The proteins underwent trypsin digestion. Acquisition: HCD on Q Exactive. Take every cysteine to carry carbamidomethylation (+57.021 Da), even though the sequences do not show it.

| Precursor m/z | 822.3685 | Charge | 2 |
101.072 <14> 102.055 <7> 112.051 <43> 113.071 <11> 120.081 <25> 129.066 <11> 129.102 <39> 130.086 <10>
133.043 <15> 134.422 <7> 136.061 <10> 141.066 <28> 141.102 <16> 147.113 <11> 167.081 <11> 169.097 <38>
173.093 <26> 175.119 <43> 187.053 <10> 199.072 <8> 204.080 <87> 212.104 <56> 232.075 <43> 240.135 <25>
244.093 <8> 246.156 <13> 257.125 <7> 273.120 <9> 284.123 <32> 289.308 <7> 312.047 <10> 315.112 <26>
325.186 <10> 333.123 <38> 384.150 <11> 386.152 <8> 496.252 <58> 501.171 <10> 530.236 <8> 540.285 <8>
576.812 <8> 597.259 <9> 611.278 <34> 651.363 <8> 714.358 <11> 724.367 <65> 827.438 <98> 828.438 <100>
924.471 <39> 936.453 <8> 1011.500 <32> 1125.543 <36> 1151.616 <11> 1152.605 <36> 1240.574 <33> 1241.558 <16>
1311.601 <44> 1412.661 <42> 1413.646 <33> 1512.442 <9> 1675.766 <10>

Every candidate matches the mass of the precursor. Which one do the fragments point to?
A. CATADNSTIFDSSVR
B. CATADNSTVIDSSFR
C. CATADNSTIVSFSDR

Candidate B: CATADNSTVIDSSFR.

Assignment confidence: high
Fragment ions: 120.081 [imm. F], 133.043 [a1], 173.093 [internal AT], 175.119 [y1], 204.080 [a2], 232.075 [b2], 315.112 [b3-H2O], 333.123 [b3], 386.152 [b4-H2O], 496.252 [y4], 501.171 [b5-H2O], 611.278 [y5], 724.367 [y6], 924.471 [y8], 1011.500 [y9], 1125.543 [y10], 1240.574 [y11], 1311.601 [y12], 1412.661 [y13]